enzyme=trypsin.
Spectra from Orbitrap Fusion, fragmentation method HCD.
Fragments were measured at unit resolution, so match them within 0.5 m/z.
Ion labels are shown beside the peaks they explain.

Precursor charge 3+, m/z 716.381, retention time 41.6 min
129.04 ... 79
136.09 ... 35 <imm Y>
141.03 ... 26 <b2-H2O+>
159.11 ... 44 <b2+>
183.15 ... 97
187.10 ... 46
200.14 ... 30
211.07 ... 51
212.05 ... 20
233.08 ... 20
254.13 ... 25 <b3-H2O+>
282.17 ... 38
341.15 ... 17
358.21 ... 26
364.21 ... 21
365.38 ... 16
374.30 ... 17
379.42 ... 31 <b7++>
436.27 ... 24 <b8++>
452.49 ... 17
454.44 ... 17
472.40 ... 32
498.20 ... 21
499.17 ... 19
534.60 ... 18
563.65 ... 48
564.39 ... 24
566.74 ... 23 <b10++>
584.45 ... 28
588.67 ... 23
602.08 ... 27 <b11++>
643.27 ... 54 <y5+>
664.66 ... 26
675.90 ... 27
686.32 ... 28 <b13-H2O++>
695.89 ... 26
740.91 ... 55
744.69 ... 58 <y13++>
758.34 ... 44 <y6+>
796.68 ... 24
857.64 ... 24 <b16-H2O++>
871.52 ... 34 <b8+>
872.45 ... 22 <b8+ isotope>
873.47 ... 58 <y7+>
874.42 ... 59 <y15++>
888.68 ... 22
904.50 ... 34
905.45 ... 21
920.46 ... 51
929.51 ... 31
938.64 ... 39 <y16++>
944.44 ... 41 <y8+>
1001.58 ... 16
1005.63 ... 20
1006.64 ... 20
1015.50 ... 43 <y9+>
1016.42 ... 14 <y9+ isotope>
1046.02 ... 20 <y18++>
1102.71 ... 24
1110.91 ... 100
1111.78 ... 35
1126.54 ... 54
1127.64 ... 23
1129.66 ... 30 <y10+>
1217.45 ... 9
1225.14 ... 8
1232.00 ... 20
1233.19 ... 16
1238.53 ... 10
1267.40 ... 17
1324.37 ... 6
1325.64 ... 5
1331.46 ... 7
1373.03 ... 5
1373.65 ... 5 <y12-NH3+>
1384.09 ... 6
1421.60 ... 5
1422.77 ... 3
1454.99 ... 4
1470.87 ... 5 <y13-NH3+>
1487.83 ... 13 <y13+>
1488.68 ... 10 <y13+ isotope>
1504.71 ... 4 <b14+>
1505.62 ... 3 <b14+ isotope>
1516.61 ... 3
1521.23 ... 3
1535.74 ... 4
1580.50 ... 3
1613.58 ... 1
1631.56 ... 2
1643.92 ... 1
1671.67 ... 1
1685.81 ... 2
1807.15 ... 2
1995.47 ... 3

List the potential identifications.
GTIKPYPNFNAADDVQKLR (confidence 99%)